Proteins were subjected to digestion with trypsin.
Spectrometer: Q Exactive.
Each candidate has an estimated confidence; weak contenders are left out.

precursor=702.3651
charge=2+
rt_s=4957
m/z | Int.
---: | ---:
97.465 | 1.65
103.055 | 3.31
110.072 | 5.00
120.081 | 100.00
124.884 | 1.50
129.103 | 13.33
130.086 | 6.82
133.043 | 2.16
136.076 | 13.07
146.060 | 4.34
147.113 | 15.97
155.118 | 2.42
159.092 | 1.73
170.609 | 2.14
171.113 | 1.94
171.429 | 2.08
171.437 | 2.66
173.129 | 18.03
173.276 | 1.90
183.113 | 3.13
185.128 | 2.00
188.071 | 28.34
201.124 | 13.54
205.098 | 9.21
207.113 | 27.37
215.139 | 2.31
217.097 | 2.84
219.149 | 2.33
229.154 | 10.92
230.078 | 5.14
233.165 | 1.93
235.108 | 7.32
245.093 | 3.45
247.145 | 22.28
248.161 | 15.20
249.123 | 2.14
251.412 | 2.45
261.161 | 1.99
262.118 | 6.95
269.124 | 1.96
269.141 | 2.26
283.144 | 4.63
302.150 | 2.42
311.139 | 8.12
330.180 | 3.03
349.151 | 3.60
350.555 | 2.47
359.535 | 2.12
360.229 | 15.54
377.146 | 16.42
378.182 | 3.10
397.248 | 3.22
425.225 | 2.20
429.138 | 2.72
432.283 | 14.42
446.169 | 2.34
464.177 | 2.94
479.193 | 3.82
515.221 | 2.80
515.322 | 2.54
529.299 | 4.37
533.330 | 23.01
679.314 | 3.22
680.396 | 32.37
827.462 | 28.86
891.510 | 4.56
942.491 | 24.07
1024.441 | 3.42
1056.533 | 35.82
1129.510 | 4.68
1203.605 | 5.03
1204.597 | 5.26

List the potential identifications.
LSFNDFFTALTK - 99%

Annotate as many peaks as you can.
120.081 immonium F; 129.103 y1-H2O; 130.086 y1-NH3; 147.113 y1; 173.129 a2; 183.113 b2-H2O; 185.128 internal-AL; 201.124 b2; 207.113 internal-SF-CO; 215.139 internal-LT; 217.097 internal-SF-H2O; 230.078 internal-ND; 235.108 internal-SF; 248.161 y2; 249.123 internal-FT; 262.118 internal-FN; 330.180 b3-H2O; 349.151 internal-SFN; 377.146 internal-FND; 432.283 y4; 464.177 internal-SFND; 515.322 y5-H2O; 533.330 y5; 680.396 y6; 827.462 y7; 942.491 y8; 1056.533 y9; 1203.605 y10

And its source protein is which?
Lytic transglycosylase domain-containing protein (FUT82_10920, A0A0B7GQE9, Treponema phagedenis), residues 340 to 351.

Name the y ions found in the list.
y1, y2, y4, y5, y6, y7, y8, y9 and y10.

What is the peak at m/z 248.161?
The m/z 248.161 peak is y2, meaning the last 2 residues (TK), charge 1+.